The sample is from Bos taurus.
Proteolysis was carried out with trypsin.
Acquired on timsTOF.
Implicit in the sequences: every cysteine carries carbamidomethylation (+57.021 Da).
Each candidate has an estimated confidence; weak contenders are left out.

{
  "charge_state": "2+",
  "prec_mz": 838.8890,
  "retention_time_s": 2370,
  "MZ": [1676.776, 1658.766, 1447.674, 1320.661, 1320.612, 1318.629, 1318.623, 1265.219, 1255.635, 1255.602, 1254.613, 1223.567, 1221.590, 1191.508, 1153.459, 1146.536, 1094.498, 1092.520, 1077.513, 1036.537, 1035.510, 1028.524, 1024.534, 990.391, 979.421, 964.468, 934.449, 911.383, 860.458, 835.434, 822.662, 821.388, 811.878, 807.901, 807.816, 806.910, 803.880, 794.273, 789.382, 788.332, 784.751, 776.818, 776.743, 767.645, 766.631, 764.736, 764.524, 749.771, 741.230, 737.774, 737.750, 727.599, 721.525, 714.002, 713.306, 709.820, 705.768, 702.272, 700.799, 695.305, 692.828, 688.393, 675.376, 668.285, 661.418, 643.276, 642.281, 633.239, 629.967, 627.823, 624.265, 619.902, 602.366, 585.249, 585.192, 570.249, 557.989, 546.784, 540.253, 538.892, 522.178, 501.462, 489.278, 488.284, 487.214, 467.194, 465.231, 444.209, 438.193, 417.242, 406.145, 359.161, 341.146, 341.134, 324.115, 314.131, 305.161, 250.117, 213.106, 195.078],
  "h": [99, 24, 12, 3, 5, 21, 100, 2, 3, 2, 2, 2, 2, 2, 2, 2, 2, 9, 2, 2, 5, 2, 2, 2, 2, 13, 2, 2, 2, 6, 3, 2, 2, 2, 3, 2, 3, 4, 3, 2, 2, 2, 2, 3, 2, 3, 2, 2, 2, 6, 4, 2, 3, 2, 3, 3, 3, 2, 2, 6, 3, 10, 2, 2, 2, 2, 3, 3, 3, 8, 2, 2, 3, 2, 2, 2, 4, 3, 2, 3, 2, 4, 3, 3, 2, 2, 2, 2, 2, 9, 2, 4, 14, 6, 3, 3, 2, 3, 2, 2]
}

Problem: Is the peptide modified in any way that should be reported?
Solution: Reportable modification: yes; oxidation on M10.

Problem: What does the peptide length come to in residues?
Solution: The peptide is 16 residues long.

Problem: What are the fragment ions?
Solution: {"b4-H2O": 341.146, "b4": 359.161, "y3": 417.242, "b5-H2O": 438.193, "y4": 488.284, "b6": 585.249, "b7-H2O": 624.265, "b7": 642.281, "y6": 688.393, "b8-H2O": 695.305, "b8": 713.306, "y7": 835.434, "y8": 964.468, "y9": 1035.510, "y10": 1092.520, "y11": 1221.590, "y12": 1318.629, "y13": 1447.674, "precursor": 1676.776}

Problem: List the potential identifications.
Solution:
1. AGTEPEGAEM[Oxidation]SLALER (99%)

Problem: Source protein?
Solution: Paralemmin 3 (PALM3, A0A3Q1LZW1), residues 425 to 440.

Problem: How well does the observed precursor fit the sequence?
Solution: Error in ppm: -5.3 (calculated m/z 838.8934).

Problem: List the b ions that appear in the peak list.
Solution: b4, b6, b7 and b8.